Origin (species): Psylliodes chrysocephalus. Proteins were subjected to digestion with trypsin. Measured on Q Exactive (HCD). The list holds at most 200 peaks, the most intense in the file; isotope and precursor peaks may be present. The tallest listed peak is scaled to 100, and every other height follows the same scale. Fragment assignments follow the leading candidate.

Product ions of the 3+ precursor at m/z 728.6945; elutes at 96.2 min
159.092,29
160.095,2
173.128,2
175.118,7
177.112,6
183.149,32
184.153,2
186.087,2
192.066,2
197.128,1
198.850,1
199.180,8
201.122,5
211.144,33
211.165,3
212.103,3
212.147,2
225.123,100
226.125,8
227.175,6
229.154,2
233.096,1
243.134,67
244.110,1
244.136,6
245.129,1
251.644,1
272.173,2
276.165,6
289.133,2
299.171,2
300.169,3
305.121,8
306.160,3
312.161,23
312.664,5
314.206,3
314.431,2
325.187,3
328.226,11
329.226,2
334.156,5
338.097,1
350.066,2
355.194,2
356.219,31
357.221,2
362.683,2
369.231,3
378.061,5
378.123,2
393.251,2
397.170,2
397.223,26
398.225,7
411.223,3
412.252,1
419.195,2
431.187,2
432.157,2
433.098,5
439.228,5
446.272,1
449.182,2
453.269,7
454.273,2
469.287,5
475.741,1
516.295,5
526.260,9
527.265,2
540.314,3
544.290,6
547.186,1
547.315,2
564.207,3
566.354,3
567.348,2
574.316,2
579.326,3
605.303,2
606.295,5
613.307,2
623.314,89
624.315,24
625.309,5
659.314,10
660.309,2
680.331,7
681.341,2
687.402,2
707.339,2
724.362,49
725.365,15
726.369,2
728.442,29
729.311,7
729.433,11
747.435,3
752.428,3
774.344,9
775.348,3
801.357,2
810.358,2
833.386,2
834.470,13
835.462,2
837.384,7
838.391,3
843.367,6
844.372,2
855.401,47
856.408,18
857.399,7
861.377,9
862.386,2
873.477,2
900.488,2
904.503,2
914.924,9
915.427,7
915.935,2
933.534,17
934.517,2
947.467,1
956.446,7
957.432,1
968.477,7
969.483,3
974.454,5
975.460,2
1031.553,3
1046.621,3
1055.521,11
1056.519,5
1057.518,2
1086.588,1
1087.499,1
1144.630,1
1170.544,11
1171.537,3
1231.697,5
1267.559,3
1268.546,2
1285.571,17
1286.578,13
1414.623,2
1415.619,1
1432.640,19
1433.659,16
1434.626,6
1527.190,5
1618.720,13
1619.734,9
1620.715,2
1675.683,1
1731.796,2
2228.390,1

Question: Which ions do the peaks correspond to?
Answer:
225.12 → b2-H2O
623.31 → y5
243.13 → b2
724.36 → y6
855.40 → y7
211.14 → internal LP
183.15 → internal LP-CO
356.22 → b3
159.09 → W immonium
397.22 → internal PLW
624.32 → y5 13C
312.16 → y5(2+)
1432.64 → y12
856.41 → y7 13C
1285.57 → y11
725.37 → y6 13C
1618.72 → y13
1286.58 → y11 13C
328.23 → a3
1170.54 → y10
1055.52 → y9
659.31 → internal PLWFD
774.34 → internal PLWFDD
1619.73 → y13 13C
526.26 → y4
914.92 → y15(2+)
199.18 → internal LL-CO
226.13 → b2-H2O 13C
453.27 → b4
857.40 → y14-H2O(2+)
837.38 → y7-H2O
398.23 → internal PLW 13C
968.48 → y8
915.43 → y15(2+) 13C
175.12 → y1
244.14 → b2 13C
227.18 → internal LL
544.29 → internal PLWF
276.17 → y2
1056.52 → y9 13C
334.16 → internal WF
201.12 → internal SL
439.23 → y3
606.30 → y5-NH3
312.66 → y5(2+) 13C
564.21 → internal WFDD
1171.54 → y10 13C
752.43 → b6
306.16 → internal WF-CO
566.35 → b5
300.17 → internal LW
838.39 → y7-H2O 13C
969.48 → y8 13C
775.35 → internal PLWFDD 13C
1267.56 → y11-H2O
357.22 → b3 13C
726.37 → y6 13C2
1057.52 → y9 13C2
707.34 → y6-NH3
362.68 → y6(2+)
212.15 → internal LP 13C
605.30 → y5-H2O
801.36 → y13-NH3(2+)
329.23 → a3 13C
1414.62 → y12-H2O
527.27 → y4 13C
1268.55 → y11-NH3
184.15 → internal LP-CO 13C
449.18 → internal WFD
454.27 → b4 13C
915.94 → y15(2+) 13C2
173.13 → internal SL-CO
1731.80 → y14
419.20 → y7-H2O(2+)
272.17 → internal LW-CO
160.10 → W immonium 13C
1415.62 → y12-H2O 13C
475.74 → y8-H2O(2+)
233.10 → internal MT

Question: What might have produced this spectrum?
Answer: (ac)-SLLPLWFDDSLMTPSYTR, probability 99%